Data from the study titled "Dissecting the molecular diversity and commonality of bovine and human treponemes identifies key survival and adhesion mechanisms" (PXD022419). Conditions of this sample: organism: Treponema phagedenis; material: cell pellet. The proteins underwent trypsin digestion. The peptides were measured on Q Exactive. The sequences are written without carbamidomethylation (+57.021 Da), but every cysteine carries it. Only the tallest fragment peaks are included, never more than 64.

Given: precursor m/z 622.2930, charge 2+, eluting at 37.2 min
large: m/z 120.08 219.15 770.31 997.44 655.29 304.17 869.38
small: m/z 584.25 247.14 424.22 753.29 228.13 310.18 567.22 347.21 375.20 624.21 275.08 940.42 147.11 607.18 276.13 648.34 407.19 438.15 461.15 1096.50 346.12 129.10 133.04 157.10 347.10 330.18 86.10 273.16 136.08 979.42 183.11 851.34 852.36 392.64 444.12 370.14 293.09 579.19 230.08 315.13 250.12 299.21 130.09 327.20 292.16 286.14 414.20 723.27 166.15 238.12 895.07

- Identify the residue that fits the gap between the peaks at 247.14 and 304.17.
  Gap 57.03: glycine (G), residue mass 57.02.

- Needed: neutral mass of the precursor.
  1242.571 Da, calculated as (m/z − 1.00728) × 2.

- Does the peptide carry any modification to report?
  Yes. Present: deamidation on N6.

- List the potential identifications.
  FVGAVN[Deamidated]ACNYK
Confidence in the match: 99%
Not ruled out: none found

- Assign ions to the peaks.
  imm(F) 120.08 | y1-H2O 129.10 | y1-NH3 130.09 | imm(C(cam)) 133.04 | imm(Y) 136.08 | y1 147.11 | VG internal 157.10 | a2 219.15 | VGA internal 228.13 | b2 247.14 | CN internal 275.08 | AVN[Deamidated] internal 286.14 | y2-H2O 292.16 | b3 304.17 | y2 310.18 | VGAV internal 327.20 | ACN internal 346.12 | N[Deamidated]AC internal 347.10 | a4 347.21 | b4 375.20 | y3-NH3 407.19 | y3 424.22 | CNY internal 438.15 | N[Deamidated]ACN internal 461.15 | y4-NH3 567.22 | y4 584.25 | y5 655.29 | y6-NH3 753.29 | y6 770.31 | y7-NH3 852.36 | y7 869.38 | y8 940.42 | y9 997.44 | y10 1096.50

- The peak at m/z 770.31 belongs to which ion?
  Assignment for m/z 770.31: y6, i.e. the last 6 residues (NACNYK), charge 1+.